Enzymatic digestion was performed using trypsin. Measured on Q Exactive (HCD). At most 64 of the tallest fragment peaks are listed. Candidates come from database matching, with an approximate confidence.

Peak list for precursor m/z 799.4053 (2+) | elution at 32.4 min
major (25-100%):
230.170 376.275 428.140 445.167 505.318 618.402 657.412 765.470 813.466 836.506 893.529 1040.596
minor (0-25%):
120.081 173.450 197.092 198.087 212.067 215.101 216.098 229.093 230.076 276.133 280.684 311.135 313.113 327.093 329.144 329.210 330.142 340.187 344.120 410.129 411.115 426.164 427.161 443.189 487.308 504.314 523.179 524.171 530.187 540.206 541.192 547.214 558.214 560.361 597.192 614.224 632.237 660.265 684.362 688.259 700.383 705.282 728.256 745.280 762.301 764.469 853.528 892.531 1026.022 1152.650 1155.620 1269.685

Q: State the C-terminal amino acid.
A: Lysine, symbol K.

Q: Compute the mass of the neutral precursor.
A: From (m/z − 1.00728) × 2 we get 1596.796 Da.

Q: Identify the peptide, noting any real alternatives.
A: (ac)-ATNNDFGAFIEK(tmt)
Estimated confidence: 99%
Alternatives: none

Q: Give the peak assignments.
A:
120.081 immonium F
197.092 b2-H2O
198.087 int. TN-H2O
215.101 b2
216.098 int. TN
229.093 int. NN
230.076 int. ND
230.170 intact tag
276.133 int. FGA
311.135 b3-H2O
329.144 b3
330.142 int. TNN
344.120 int. NND
376.275 y1
426.164 b4-NH3
443.189 b4
445.167 int. TNND
487.308 y2-H2O
505.318 y2
540.206 b5-H2O
541.192 b5-NH3
558.214 b5
618.402 y3
688.259 b6-NH3
705.282 b6
745.280 b7-NH3
762.301 b7
765.470 y4
836.506 y5
893.529 y6
1040.596 y7
1155.620 y8